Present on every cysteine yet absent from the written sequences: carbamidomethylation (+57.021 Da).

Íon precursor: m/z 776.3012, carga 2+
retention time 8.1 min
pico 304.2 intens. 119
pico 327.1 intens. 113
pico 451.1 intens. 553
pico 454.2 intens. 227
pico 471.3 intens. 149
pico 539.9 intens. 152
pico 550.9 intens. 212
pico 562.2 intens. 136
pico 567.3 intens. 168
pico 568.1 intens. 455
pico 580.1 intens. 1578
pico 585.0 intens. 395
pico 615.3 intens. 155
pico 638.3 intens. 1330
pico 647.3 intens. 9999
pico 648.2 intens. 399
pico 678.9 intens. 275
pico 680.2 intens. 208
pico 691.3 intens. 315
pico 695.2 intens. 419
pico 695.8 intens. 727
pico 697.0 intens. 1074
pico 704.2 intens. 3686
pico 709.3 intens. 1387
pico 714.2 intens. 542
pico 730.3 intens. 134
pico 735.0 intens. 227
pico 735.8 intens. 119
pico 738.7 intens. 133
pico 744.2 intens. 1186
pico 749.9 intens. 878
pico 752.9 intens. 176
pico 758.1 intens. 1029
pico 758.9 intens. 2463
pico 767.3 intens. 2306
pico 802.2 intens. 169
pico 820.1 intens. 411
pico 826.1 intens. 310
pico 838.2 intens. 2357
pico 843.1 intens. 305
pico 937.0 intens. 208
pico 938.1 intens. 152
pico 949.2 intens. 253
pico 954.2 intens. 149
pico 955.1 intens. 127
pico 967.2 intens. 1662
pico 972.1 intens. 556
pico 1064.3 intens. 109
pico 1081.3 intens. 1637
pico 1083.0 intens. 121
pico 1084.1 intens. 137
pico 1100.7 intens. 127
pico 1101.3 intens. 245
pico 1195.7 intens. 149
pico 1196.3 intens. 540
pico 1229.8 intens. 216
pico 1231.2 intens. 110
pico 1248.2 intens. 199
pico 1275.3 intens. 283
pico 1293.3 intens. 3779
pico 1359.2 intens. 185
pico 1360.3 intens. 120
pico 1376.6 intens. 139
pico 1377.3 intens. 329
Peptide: GSNPDNEEEEM[Oxidation]ER
Match confidence: 99%
Formula: C58H90N18O30S
Monoisotopic mass: 1550.5791 Da
Precursor error: +5.6 ppm
Share of listed intensity explained: 75%
Bonds covered: 10 of 12
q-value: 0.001
Neutral mass: 1550.588 Da
What each peak is:
  451.1 y3 +M[Oxidation]ER
  580.1 y4 +E
  709.3 y5 +E
  838.2 y6 +E
  967.2 y7 +E
  1081.3 y8 +N
  1196.3 y9 +D
  1293.3 y10 +P
  647.3 y10++
  704.2 y11++ +N
  585.0 b6
  714.2 b7 +E
  843.1 b8 +E
  972.1 b9 +E
  1101.3 b10 +E
  1377.3 b12 +M[Oxidation]E
  691.3 y5-H2O
  949.2 y7-H2O
  1275.3 y10-H2O
  638.3 y10-H2O++
  695.2 y11-H2O++
  454.2 b5-NH3
  568.1 b6-NH3
  697.0 b7-NH3
  826.1 b8-NH3
  767.3 precursor-H2O++

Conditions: The sample was digested using trypsin. Spectra from LTQ Orbitrap, fragmentation method CID. Low-resolution MS/MS; allow 0.5 m/z on fragment masses.